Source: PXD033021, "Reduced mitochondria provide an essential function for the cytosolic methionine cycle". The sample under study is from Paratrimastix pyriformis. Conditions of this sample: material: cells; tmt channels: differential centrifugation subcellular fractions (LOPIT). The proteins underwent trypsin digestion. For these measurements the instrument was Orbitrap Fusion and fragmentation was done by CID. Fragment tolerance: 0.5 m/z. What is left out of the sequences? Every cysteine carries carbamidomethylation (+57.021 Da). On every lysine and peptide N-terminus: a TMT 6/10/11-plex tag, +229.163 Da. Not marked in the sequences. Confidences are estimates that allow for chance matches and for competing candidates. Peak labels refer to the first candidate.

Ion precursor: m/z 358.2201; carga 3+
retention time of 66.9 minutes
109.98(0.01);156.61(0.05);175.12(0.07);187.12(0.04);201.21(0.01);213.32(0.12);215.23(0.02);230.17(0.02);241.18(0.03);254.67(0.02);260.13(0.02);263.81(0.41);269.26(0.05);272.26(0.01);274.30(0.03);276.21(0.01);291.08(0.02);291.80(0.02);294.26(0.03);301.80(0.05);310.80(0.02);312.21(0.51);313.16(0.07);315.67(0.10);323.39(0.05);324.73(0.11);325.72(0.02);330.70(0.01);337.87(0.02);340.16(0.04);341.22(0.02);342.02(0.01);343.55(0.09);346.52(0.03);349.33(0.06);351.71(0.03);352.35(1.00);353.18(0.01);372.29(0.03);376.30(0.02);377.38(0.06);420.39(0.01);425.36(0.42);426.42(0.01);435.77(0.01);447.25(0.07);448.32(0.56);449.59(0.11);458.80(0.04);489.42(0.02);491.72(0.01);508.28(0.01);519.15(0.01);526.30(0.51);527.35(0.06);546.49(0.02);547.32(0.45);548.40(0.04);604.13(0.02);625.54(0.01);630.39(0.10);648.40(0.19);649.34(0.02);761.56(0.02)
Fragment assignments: 175.12 (y(1) +R); 312.21 (y(2) +H); 156.61 (y(2)++); 425.36 (y(3) +L); 213.32 (y(3)++); 526.30 (y(4) +T); 263.81 (y(4)++); 377.38 (b(1) +F); 448.32 (b(2) +A); 547.32 (b(3) +V); 648.40 (b(4) +T); 324.73 (b(4)++); 761.56 (b(5) +L); 449.59 (b(6)++ +H); 294.26 (y(2)-H2O); 630.39 (b(4)-H2O); 315.67 (b(4)-H2O++); 372.29 (b(5)-H2O++); 352.35 (parent-H2O+++); 426.42 (y(3) isotope); 527.35 (y(4) isotope); 548.40 (b(3) isotope); 649.34 (b(4) isotope)
Plausible peptides:
#1 FAVTLHR (0.99)
Mods: only the fixed ones; Elemental formula: C47[13C]4H82N13[15N]O11; Monoisotopic mass: 1071.6392 Da; Precursor error: -0.7 ppm; Explained intensity: 82%; Bond coverage: 6 of 6; Neutral mass: 1071.638 Da